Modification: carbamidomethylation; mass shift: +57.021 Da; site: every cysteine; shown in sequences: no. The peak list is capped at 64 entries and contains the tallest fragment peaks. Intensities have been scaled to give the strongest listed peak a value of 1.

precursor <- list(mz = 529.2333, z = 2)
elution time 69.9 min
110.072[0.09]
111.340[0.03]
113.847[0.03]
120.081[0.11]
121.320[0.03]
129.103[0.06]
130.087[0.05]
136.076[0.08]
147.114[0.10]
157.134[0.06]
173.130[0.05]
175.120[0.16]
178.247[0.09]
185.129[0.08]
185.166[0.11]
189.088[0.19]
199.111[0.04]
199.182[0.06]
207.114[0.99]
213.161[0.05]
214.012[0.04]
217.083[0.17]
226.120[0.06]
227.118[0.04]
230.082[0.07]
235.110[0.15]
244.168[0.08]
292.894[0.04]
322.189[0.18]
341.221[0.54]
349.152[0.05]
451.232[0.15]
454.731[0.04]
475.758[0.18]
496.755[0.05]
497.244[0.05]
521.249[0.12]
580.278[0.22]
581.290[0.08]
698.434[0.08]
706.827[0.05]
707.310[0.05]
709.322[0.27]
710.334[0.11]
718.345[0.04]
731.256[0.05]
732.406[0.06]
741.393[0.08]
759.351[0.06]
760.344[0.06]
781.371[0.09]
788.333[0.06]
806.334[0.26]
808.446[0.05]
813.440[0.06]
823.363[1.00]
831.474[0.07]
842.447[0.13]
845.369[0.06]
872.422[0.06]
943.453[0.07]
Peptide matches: {"SFNEEEFR": "99%"}
PTMs: none
Formula: C46H64N12O17
Precursor mass error: +0.8 ppm
From protein: KH domain-containing protein akap-1 (akap-1, Q09285)
Position in protein: 367-374
Organism: Caenorhabditis elegans
Order taken from the database: S1-F2
Fragment ions:
- y6, 823.363
- a2, 207.114
- y5, 709.322
- y6-NH3, 806.334
- y4, 580.278
- y2, 322.189
- y1, 175.120
- b2, 235.110
- y3, 451.232
- imm(F), 120.081
- b3, 349.152

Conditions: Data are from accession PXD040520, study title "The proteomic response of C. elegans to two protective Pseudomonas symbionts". The sample comes from Caenorhabditis elegans. Conditions of this sample: material: whole body; genotype: wild type; treatment: Pseudomonas lurida MYb11; time: 12 h post L4 (young adult); medium: peptone-free medium plates. Digested with trypsin. Note that the data were acquired on Orbitrap Fusion Lumos with HCD fragmentation.